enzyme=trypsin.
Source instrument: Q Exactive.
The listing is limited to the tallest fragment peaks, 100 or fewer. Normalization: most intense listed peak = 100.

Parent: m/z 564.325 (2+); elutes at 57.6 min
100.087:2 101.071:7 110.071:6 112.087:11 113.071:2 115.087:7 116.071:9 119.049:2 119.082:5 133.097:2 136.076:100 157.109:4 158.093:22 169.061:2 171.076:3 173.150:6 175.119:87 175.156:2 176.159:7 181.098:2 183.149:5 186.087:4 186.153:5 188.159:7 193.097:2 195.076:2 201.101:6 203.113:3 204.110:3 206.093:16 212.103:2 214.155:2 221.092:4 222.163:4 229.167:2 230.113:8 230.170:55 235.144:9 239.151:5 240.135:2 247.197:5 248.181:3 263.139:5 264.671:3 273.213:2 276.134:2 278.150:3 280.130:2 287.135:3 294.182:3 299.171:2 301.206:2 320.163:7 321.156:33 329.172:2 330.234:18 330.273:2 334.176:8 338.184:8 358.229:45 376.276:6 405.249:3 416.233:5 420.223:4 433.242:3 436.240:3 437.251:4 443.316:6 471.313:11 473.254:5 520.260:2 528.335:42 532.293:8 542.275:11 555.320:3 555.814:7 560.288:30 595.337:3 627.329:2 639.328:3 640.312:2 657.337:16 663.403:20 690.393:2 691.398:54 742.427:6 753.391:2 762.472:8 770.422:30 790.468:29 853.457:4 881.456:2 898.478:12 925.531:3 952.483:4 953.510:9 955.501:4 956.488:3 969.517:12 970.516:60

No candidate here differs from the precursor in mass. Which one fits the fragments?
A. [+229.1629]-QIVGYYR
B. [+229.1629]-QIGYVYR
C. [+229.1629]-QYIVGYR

Select B ([+229.1629]-QIGYVYR). Compare the matched b and y ions: 9 for A, 11 for B and 6 for C.

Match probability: 0.99
Peak identities:
101.071  imm. Q
112.087  imm. R-NH3
136.076  imm. Y
157.109  y1-H2O
158.093  y1-NH3
175.119  y1
193.097  int(GY-CO)
221.092  int(GY)
230.170  whole tag
235.144  int(YV-CO)
263.139  int(YV)
320.163  int(GYV)
321.156  y2-NH3
329.172  y5++
330.234  a1
334.176  int(IGY)
338.184  y2
358.229  b1
420.223  y3-NH3
433.242  int(IGYV)
437.251  y3
443.316  a2
471.313  b2
528.335  b3
555.320  prec-H2O++
555.814  prec-NH3++
640.312  y5-NH3
657.337  y5
663.403  a4
691.398  b4
753.391  y6-NH3
762.472  a5
770.422  y6
790.468  b5